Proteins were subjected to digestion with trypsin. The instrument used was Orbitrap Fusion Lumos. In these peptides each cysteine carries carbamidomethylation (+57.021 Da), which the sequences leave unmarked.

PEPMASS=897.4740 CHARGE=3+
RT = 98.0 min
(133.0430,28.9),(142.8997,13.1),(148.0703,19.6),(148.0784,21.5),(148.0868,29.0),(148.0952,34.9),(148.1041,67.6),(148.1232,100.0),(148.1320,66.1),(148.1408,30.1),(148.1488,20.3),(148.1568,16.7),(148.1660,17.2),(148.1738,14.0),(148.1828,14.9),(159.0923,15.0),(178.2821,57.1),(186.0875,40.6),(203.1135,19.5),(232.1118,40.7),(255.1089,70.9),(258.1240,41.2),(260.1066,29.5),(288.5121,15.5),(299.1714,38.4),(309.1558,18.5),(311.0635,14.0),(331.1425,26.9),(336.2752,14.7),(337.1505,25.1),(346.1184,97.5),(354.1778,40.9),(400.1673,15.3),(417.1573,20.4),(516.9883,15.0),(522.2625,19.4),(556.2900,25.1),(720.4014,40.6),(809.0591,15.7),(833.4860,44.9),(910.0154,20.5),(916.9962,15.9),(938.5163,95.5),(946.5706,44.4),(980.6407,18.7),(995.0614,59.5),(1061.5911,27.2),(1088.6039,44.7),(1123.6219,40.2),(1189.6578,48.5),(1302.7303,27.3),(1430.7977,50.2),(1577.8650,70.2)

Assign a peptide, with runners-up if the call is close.
ANCVAWLGGAIFGALQDILGSRSVSK
Confidence: 0.99

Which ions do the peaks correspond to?
b3+ at 346.12 | y19++ at 938.52 | y15+ at 1577.87 | y20++ at 995.06 | y14+ at 1430.80 | y11+ at 1189.66 | y8+ at 833.49 | y9+ at 946.57 | y7+ at 720.40 | b2+ at 186.09 | y22++ at 1123.62 | internal-LGGA at 299.17 | C(cam) immonium at 133.04 | y12+ at 1302.73 | y10+ at 1061.59 | internal-CVA at 331.14 | y18++ at 910.02 | W immonium at 159.09

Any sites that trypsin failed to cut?
1 in total, after R22.